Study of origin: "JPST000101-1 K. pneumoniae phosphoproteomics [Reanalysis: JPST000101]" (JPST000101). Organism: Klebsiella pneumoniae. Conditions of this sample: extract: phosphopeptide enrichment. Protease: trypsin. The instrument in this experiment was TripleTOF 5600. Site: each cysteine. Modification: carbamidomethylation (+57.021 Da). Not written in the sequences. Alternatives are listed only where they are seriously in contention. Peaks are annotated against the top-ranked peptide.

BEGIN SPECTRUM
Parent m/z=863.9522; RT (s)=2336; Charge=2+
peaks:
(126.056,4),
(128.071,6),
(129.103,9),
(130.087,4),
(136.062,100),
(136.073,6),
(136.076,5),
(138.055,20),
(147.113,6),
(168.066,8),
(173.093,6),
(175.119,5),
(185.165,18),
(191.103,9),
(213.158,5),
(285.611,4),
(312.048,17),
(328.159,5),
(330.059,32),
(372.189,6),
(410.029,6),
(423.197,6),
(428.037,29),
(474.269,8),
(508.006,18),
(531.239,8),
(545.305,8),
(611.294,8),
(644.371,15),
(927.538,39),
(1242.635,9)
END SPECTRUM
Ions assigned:
* 147.11 = y1 +K
* 474.27 = y4 +NNV
* 545.31 = y5 +A
* 644.37 = y6 +V
* 927.54 = y9 +PSV
* 1242.64 = y12 +GEE
* 213.16 = b2 +IV
* 129.10 = y1-H2O
* 130.09 = y1-NH3
* 185.17 = a2
* 372.19 = internal VSNA
Top candidate: IVSNAGEEPSVVANNVK [probable]
Molecular formula: C73H123N21O27 | Explained intensity: 30% | Cleavages seen: 7 of 16 | Termini: one end was not made by the enzyme | Residues whose order the peaks leave open: I1-V2, S3-A5, G6-E8, P9-V11, N14-V16